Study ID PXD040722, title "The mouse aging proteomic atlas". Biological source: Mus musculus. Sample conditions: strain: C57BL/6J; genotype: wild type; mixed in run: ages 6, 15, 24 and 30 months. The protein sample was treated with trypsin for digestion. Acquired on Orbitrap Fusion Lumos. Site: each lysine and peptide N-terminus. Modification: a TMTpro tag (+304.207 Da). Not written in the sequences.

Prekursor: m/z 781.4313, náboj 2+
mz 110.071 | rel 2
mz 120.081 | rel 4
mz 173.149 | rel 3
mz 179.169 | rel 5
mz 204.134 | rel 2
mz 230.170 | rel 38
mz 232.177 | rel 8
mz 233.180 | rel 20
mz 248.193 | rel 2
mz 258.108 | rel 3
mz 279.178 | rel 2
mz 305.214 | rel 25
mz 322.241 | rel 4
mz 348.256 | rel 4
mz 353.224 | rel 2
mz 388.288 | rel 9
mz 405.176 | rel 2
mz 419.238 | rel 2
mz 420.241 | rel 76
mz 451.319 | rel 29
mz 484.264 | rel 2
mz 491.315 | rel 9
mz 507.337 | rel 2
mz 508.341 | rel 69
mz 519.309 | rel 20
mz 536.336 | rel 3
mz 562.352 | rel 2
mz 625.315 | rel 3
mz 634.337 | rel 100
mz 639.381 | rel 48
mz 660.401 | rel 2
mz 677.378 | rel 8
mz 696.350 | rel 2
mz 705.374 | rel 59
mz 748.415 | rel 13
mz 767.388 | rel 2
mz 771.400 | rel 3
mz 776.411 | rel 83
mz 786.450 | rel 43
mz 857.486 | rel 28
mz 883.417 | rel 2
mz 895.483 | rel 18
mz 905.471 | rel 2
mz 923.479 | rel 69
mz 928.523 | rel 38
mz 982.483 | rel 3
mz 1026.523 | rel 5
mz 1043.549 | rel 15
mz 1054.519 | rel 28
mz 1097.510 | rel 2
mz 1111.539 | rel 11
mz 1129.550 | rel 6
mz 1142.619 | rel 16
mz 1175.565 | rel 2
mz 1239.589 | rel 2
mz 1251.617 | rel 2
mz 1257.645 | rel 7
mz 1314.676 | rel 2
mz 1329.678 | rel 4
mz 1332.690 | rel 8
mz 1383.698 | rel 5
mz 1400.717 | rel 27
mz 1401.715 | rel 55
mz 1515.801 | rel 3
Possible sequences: {"DVDAAFMGK": "99%"}
Mods: only the fixed ones; Formula: C57[13C]14H114N12[15N]4O20S; Calculated monoisotopic mass: 1560.8467 Da; Precursor mass error: +0.9 ppm; Bonds covered: 8 of 8; Protein match: Keratin, type II cytoskeletal 1b (Krt77, Q6IFZ6); Residues: 277-285; Protein's organism: Mus musculus
Fragment ions: imm. F at 120.081, int(DAA) at 258.108, whole tag at 305.214, int(DAAF) at 405.176, b(1) at 420.241, y(1) at 451.319, a(2) at 491.315, y(2) at 508.341, b(2) at 519.309, b(3) at 634.337, y(3) at 639.381, a(4) at 677.378, b(4) at 705.374, a(5) at 748.415, b(5) at 776.411, y(4) at 786.450, y(5) at 857.486, a(6) at 895.483, b(6)-H2O at 905.471, b(6) at 923.479, y(6) at 928.523, y(7)-NH3 at 1026.523, y(7) at 1043.549, b(7) at 1054.519, b(8) at 1111.539, y(8) at 1142.619